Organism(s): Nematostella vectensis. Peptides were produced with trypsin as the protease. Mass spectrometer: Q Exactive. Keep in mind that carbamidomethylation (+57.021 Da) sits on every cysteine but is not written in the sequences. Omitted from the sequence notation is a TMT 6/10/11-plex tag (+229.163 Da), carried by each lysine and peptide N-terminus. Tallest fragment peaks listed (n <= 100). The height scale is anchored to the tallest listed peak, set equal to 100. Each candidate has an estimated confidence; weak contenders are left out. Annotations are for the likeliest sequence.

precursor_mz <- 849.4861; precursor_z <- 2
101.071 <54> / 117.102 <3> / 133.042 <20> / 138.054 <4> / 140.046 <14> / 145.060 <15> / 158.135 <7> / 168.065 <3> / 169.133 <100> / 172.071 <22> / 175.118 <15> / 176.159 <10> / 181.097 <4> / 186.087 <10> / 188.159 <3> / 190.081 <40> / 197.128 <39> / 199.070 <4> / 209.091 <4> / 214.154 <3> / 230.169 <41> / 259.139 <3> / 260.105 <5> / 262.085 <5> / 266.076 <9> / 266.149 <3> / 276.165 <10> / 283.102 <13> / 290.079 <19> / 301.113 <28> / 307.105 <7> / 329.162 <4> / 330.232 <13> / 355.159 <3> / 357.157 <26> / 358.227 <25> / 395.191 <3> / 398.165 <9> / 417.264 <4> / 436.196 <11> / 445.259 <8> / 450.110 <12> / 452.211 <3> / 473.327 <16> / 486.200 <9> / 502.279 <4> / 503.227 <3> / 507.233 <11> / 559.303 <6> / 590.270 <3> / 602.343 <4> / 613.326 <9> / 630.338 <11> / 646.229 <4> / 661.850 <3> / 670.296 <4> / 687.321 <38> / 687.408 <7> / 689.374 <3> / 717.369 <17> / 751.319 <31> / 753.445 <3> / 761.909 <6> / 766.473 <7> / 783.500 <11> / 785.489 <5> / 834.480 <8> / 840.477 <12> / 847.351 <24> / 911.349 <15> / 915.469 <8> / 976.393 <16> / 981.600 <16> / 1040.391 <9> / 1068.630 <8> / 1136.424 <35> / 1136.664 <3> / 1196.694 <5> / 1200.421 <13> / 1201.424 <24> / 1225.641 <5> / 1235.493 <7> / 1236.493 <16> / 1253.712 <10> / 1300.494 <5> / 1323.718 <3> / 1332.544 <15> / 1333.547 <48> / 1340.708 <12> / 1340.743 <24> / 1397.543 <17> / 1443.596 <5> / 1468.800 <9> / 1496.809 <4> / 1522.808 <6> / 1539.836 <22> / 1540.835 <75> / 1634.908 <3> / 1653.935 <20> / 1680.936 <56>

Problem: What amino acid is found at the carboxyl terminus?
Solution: Lysine (K).

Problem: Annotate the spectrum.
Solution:
- y2 +PK, 473.327
- y5 +PGR, 783.500
- y7 +PT, 981.600
- y8 +S, 1068.630
- y10 +GA, 1196.694
- y11 +G, 1253.712
- y12 +S, 1340.743
- b1 +Q, 358.227
- b2 +S, 445.259
- b3 +G, 502.279
- b4 +G, 559.303
- b5 +A, 630.338
- b6 +S, 717.369
- b8 +PT, 915.469
- b11 +PGR, 1225.641
- b11++, 613.326
- b12++ +P, 661.850
- y5-NH3, 766.473
- y12-NH3, 1323.718
- a1, 330.232
- a2, 417.264
- a5, 602.343
- a6, 689.374
- parent-H2O++, 840.477
- Q immonium, 101.071
- tag ion, 230.169

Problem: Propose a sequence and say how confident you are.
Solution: QSGGASPTPGRPK (almost certain)

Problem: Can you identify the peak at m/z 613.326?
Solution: Ion b11++ is the peak at m/z 613.326: the first 11 residues (QSGGASPTPGR), charge 2+.

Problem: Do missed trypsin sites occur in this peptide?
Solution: The peptide contains none.

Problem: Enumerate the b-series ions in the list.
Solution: b1, b2, b3, b4, b5, b6, b8, b11 and b12.

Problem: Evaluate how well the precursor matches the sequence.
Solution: Calculated m/z 849.4886 implies an error of -2.9 ppm.